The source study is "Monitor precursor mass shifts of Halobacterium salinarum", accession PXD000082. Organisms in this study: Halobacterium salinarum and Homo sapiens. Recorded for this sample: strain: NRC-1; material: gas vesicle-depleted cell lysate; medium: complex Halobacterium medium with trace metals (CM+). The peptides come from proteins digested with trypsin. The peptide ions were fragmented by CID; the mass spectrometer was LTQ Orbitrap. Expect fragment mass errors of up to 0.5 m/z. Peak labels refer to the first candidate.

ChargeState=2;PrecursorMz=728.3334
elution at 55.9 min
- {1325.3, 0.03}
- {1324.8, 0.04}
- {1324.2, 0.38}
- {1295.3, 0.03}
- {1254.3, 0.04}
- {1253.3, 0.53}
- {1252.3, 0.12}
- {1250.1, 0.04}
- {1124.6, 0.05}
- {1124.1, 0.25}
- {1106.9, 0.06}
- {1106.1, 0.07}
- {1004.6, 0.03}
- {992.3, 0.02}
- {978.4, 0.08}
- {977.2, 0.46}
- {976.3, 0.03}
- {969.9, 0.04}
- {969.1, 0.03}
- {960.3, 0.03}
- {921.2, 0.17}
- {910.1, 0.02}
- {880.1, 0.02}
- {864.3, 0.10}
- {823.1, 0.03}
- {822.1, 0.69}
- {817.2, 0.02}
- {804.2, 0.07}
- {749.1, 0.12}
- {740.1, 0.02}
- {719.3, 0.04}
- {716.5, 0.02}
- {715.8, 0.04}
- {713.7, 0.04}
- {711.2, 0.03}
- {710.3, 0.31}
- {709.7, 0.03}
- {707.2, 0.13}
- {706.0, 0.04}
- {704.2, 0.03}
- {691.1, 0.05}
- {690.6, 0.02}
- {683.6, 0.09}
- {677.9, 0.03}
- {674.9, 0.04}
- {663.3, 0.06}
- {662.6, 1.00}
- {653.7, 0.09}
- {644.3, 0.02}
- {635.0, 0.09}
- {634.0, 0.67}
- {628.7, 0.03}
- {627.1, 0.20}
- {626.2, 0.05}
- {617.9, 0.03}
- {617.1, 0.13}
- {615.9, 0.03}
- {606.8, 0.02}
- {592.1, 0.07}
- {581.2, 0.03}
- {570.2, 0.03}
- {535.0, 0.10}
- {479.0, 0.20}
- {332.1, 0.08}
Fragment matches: {"y3+": 332.1, "y4+": 479.0, "b5+": 535.0, "y5+": 592.1, "b6-H2O+": 615.9, "b6-NH3+": 617.1, "b6-NH3+ 13C": 617.9, "b6+": 634.0, "b6+ 13C": 635.0, "y6+": 707.2, "precursor-H2O++": 719.3, "b7+": 749.1, "y7-H2O+": 804.2, "y7+": 822.1, "y7+ 13C": 823.1, "b8+": 864.3, "y8+": 921.2, "b9-NH3+": 960.3, "b9+": 977.2, "b9+ 13C": 978.4, "y9+": 992.3, "b10+": 1124.1, "b11+": 1253.3, "b11+ 13C": 1254.3, "b12+": 1324.2}
Peptide: AYDNAVDDLFEAL (0.99)
Formula: C65H94N14O24
Calculated monoisotopic mass: 1454.6565 Da
Matched intensity: 61%
Species: Halobacterium salinarum
Cleavage: one end was not made by the enzyme